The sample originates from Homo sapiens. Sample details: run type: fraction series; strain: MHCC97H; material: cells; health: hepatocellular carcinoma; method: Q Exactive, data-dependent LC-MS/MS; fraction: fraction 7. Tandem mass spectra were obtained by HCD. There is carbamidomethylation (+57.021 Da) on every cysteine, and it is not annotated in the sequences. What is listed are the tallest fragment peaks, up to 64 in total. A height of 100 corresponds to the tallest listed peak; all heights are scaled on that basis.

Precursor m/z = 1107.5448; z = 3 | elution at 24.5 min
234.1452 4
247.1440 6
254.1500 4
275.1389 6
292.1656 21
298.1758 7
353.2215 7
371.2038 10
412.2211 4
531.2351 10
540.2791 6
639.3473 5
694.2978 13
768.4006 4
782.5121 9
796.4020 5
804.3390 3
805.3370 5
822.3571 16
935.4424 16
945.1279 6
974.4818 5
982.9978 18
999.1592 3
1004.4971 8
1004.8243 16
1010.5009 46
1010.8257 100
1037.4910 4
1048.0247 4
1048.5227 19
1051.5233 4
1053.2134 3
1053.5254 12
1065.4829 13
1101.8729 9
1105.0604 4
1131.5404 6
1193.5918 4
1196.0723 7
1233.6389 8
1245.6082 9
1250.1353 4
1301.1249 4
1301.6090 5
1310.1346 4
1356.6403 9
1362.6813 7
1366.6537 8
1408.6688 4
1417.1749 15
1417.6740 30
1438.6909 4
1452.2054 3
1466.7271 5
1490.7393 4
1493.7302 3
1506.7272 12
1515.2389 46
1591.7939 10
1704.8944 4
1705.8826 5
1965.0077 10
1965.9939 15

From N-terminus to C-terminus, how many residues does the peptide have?
Its length is 27 residues.

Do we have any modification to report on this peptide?
No reportable modification.

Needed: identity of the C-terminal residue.
Glycine, written G.

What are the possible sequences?
1. YKPVTNQVECHPYLTQEKLIQYCHSKG, probability 0.99

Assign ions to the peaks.
m/z 275.1389: b2-NH3
m/z 292.1656: b2
m/z 298.1758: int. PVT
m/z 371.2038: b3-H2O
m/z 412.2211: int. PVTN
m/z 540.2791: int. PVTNQ
m/z 639.3473: int. PVTNQV
m/z 796.4020: y13^2
m/z 974.4818: y16-NH3^2
m/z 982.9978: y16^2
m/z 1010.5009: y25^3
m/z 1051.5233: y17^2
m/z 1101.8729: parent-NH3^3
m/z 1131.5404: y18^2
m/z 1196.0723: y19^2
m/z 1233.6389: y10
m/z 1245.6082: y20^2
m/z 1301.1249: y21-NH3^2
m/z 1356.6403: b11
m/z 1362.6813: y11
m/z 1366.6537: y22^2
m/z 1408.6688: y23-NH3^2
m/z 1417.1749: y23^2
m/z 1417.6740: y23^2 M+1
m/z 1438.6909: b23-NH3^2
m/z 1466.7271: y24^2
m/z 1490.7393: y12
m/z 1506.7272: b24-H2O^2
m/z 1515.2389: y25^2
m/z 1591.7939: y13
m/z 1704.8944: y14
m/z 1965.0077: y16